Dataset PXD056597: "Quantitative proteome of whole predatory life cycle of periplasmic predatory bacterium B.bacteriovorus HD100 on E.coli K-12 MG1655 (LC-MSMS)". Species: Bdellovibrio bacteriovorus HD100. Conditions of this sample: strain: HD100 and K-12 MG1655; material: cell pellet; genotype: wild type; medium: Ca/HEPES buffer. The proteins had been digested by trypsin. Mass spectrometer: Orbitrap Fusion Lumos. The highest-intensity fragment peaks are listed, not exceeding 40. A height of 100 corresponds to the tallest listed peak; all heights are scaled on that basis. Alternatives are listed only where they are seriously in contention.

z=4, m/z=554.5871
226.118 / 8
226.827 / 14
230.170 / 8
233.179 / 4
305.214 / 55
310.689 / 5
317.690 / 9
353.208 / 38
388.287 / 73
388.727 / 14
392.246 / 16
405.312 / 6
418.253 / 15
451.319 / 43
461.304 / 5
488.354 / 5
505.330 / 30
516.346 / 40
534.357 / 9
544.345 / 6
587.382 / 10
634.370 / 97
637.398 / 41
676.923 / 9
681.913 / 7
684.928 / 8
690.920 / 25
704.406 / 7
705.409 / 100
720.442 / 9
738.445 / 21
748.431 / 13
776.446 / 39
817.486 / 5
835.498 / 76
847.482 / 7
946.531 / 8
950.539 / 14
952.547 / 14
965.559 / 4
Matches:
* [TMTpro]-SLEAAATK[TMTpro]PTWK[TMTpro] (firm)
Modifications: a TMTpro tag on the N-terminus, a TMTpro tag on K8 and a TMTpro tag on K12
Cleavages seen: 10 of 11
Taxon: Bdellovibrio bacteriovorus
Measured neutral mass: 2214.319 Da
Annotated peaks:
226.118 / 8 unknown
226.827 / 14 unknown
230.170 / 8 unknown
233.179 / 4 unknown
305.214 / 55 tag ion
310.689 / 5 y2-NH3++
317.690 / 9 unknown
353.208 / 38 unknown
388.287 / 73 unknown
388.727 / 14 unknown
392.246 / 16 b1
405.312 / 6 unknown
418.253 / 15 y4++
451.319 / 43 y1
461.304 / 5 unknown
488.354 / 5 unknown
505.330 / 30 b2
516.346 / 40 internal TK[TMTpro]-H2O
534.357 / 9 internal TK[TMTpro]
544.345 / 6 unknown
587.382 / 10 unknown
634.370 / 97 b3
637.398 / 41 y2
676.923 / 9 unknown
681.913 / 7 b8-H2O++
684.928 / 8 y6++
690.920 / 25 b8++
704.406 / 7 unknown
705.409 / 100 b4
720.442 / 9 y7++
738.445 / 21 y3
748.431 / 13 unknown
776.446 / 39 b5
817.486 / 5 y4-H2O
835.498 / 76 y4
847.482 / 7 b6
946.531 / 8 unknown
950.539 / 14 unknown
952.547 / 14 unknown
965.559 / 4 unknown